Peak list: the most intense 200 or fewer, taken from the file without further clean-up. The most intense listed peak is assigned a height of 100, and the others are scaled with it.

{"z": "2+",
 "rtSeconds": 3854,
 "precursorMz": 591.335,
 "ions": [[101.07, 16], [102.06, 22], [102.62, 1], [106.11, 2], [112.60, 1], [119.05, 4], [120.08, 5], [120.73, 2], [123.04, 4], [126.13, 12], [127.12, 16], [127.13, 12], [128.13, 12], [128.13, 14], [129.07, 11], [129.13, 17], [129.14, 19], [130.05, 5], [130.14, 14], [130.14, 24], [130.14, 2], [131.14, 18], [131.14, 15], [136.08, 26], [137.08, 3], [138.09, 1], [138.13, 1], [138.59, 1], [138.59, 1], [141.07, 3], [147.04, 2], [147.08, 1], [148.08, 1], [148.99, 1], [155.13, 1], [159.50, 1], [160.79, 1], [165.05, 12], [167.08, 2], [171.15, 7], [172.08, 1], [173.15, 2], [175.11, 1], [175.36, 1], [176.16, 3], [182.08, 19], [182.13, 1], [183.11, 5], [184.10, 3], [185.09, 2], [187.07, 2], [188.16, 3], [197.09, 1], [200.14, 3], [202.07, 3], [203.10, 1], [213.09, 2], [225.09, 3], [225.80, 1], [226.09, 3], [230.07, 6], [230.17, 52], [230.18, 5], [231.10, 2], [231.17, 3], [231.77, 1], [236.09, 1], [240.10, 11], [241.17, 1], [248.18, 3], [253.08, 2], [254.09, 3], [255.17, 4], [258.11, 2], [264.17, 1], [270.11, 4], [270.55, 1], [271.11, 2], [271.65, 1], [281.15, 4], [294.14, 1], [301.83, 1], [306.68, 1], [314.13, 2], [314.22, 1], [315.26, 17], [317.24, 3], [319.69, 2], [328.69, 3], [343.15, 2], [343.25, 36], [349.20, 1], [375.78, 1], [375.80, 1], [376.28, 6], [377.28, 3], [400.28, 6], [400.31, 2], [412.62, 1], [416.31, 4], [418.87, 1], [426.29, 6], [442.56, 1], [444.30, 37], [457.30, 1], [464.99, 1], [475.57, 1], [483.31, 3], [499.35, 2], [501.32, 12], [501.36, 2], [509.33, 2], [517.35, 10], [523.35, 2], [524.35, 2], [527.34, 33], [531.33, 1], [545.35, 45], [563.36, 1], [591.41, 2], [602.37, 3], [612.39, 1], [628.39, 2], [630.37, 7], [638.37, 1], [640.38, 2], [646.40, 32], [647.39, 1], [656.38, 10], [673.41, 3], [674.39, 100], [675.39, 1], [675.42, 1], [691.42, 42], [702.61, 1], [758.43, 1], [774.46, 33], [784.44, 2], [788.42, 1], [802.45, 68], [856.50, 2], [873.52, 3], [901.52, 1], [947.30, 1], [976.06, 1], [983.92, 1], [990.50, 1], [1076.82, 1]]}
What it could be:
#1 (tmt)-LTTEQVVY	99%
Formula: C51[13C]4H89N10[15N]O17
Theoretical neutral mass: 1180.6542 Da
Share of listed intensity explained: 73%
Backbone bonds with an ion: 7 of 7
Source protein: LD23647p (Dmel\CG5787, Q9VK59)
Organism: Drosophila melanogaster
Specificity: one end was not made by the enzyme
Peak annotations: 101.07 -> immonium Q, 102.06 -> immonium E, 126.13 -> reporter, 127.12 -> reporter, 127.13 -> reporter, 128.13 -> reporter, 128.13 -> reporter, 129.13 -> reporter, 129.14 -> reporter, 130.14 -> reporter, 130.14 -> reporter, 130.14 -> reporter, 131.14 -> reporter, 131.14 -> reporter, 136.08 -> immonium Y, 137.08 -> immonium Y isotope, 175.11 -> int TT-28, 182.08 -> y1, 185.09 -> int TT-18, 203.10 -> int TT, 213.09 -> int TE-18, 230.17 -> cleaved tag, 231.10 -> int TE, 231.17 -> cleaved tag isotope, 240.10 -> int EQ-18, 258.11 -> int EQ, 281.15 -> y2, 315.26 -> a1, 343.25 -> b1, 416.31 -> a2, 426.29 -> b2-18, 444.30 -> b2, 517.35 -> a3, 527.34 -> b3-18, 545.35 -> b3, 646.40 -> a4, 656.38 -> b4-18, 674.39 -> b4, 675.39 -> b4 isotope, 774.46 -> a5, 784.44 -> b5-18, 802.45 -> b5, 873.52 -> a6, 901.52 -> b6

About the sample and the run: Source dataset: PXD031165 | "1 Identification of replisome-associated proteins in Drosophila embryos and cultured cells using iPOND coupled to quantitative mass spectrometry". Taxon: Drosophila melanogaster. The sample: material: whole embryos; time: 3-5 h after egg laying (post-MZT); extract: iPOND streptavidin pull-down of EdU-labelled nascent chromatin; multiplexed conditions: EdU pulse and thymidine chase replicates. Digestion was done with trypsin. Method used for fragmentation: HCD.